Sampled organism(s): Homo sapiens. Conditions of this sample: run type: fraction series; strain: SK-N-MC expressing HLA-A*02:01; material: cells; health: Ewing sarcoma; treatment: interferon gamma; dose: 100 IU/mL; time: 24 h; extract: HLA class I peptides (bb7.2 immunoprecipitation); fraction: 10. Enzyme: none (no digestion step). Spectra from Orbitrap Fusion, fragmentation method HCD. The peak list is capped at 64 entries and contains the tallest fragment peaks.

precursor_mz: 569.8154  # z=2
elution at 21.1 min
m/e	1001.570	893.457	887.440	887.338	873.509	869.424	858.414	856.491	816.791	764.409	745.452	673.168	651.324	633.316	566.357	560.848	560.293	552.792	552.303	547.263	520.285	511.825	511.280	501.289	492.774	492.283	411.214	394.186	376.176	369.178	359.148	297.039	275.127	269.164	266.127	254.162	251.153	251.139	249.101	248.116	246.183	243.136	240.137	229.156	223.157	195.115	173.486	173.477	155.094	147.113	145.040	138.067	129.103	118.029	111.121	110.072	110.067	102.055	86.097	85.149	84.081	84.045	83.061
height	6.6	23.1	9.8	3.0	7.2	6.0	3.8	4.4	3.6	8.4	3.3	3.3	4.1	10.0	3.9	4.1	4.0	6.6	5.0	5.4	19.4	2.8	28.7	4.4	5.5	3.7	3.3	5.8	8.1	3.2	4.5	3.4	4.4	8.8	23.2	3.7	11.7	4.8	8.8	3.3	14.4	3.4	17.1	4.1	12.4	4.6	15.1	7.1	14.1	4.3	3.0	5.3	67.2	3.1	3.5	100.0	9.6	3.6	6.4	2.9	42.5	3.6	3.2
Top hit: HQQKELEKV (prob. 0.99)
Modified residues: none; Precursor error: +1.8 ppm; Matched intensity: 53%; Bond coverage: 7 of 8; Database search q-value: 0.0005; Organism: Homo sapiens; Measured neutral mass: 1137.616 Da
Fragment assignments:
246.183  y2+ +KV
745.452  y6+
873.509  y7+ +Q
1001.570  y8+ +Q
501.289  y8++
266.127  b2+ +HQ
394.186  b3+ +Q
651.324  b5+ +KE
764.409  b6+ +L
893.457  b7+ +E
511.280  b8++ +K
229.156  y2-NH3+
856.491  y7-NH3+
492.283  y8-H2O++
492.774  y8-NH3++
248.116  b2-H2O+
249.101  b2-NH3+
376.176  b3-H2O+
633.316  b5-H2O+
243.136  internal EL
84.045  immonium E-H2O
84.081  immonium K-NH3
86.097  immonium L/I
102.055  immonium E
110.072  immonium H